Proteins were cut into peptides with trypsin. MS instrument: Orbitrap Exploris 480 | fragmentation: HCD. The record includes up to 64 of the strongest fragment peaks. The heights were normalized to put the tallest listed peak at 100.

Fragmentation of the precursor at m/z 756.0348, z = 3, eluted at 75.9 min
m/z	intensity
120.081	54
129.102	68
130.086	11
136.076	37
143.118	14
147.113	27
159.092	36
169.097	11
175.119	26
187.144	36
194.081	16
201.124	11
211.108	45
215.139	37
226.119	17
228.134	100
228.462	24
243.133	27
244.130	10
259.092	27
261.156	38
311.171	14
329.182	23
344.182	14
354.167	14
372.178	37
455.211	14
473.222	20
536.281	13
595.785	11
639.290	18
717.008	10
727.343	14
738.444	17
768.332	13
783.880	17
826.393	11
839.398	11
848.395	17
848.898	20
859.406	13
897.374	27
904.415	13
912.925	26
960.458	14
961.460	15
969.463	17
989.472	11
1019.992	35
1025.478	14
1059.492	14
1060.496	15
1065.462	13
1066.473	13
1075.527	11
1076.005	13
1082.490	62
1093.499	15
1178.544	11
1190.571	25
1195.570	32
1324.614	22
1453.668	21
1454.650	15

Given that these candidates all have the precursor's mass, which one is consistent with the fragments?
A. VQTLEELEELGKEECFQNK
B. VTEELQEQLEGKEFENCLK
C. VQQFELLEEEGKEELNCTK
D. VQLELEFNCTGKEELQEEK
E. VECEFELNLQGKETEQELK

A
Matched fragment ions of the b and y series: 20 for A, 4 for B, 5 for C, 6 for D and 2 for E.

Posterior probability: 99%
Fragment matches:
b2 228.13
y1-18 129.10
y9 1082.49
imm(F) 120.08
b2-17 211.11
y2 261.16
int(TL) 215.14
int(LEE) 372.18
int(TL-28) 187.14
y17^2 1019.99
y10 1195.57
y7 897.37
int(EE) 259.09
y1 147.11
int(LE) 243.13
y15^2 912.93
b3 329.18
y11 1324.61
y12 1453.67
y14^2 M+1 848.90
int(TLEE) 473.22
y5 639.29
y13^2 783.88
y14^2 848.40
y16^2 969.46
b18^2 1060.50
y16-18^2 960.46
y8 1025.48
int(LEE-18) 354.17
b3-18 311.17
int(TLE) 344.18
y12^2 727.34
y4 536.28
y9-17 M+1 1066.47
y9-17 1065.46
y6 768.33
y15-17^2 904.42
y10-17 1178.54
y14-18^2 839.40
y1-17 130.09
y2-17 244.13